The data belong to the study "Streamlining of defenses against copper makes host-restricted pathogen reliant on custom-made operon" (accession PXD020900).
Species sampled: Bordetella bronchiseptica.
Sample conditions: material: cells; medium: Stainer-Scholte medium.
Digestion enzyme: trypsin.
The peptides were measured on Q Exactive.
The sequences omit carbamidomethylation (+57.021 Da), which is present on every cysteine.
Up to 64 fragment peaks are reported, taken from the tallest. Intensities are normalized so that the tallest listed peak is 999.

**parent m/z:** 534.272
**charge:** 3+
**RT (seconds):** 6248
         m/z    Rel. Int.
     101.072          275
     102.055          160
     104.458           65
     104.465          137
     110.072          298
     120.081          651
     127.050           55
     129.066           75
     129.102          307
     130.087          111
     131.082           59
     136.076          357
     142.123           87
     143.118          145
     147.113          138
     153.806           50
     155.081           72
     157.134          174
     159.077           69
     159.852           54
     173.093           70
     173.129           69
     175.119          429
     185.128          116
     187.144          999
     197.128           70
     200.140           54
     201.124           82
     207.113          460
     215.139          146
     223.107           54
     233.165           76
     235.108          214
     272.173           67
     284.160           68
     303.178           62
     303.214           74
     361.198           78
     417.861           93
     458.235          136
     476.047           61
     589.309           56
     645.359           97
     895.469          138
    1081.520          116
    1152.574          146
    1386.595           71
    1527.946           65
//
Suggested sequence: TLSFAGESYNEVKR [99%]
Elemental formula: C70H109N19O24
Intensity explained: 62%
Bonds covered: 7 of 13
Protein: Protein translocase subunit SecE (secE, A0ABR4RG14)
Organism: Bordetella bronchiseptica
Precursor neutral mass: 1599.794 Da
Explained peaks:
101.07 int AG-CO
102.06 immonium E
120.08 immonium F
129.07 int AG
136.08 immonium Y
173.13 int LS-CO
175.12 y1
187.14 a2
197.13 b2-H2O
201.12 int LS
207.11 int SF-CO
215.14 b2
235.11 int SF
284.16 b3-H2O
303.21 y2
645.36 y5
895.47 y7
1081.52 y9
1152.57 y10